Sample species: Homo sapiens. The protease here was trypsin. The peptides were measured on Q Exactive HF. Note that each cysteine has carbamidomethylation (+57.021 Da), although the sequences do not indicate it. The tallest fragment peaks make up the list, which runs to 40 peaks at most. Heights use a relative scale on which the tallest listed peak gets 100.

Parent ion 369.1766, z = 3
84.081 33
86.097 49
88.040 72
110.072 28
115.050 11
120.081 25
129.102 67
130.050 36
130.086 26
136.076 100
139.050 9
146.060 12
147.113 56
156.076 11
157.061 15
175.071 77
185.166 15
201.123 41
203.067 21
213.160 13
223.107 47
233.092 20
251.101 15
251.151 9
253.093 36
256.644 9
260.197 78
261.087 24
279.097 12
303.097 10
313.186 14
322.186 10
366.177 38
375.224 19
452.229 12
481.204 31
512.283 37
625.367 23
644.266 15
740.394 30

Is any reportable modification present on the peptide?
None.

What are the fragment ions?
147.113: y1 +K, 260.197: y2 +L, 375.224: y3 +D, 512.283: y4 +H, 256.644: y4(2+), 625.367: y5 +L, 313.186: y5(2+), 740.394: y6 +D, 452.229: y7(2+) +Y, 203.067: b2 +DS, 129.102: y1-18, 130.086: y1-17, 88.040: a1, 175.071: a2, 223.107: internal SY-28, 233.092: internal SY-18, 251.101: internal SY, 251.151: internal LH, 253.093: internal HD, 279.097: internal YD, 366.177: internal DLH, 481.204: internal DLHD, 84.081: K-17 immonium, 86.097: L/I immonium, 110.072: H immonium, 136.076: Y immonium

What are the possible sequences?
DSYDLHDLK
Assignment confidence: 99%

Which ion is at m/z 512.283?
The ion observed at m/z 512.283 is y4. It represents the last 4 residues (HDLK), charge 1+.

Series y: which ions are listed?
y1, y2, y3, y4, y5, y6 and y7.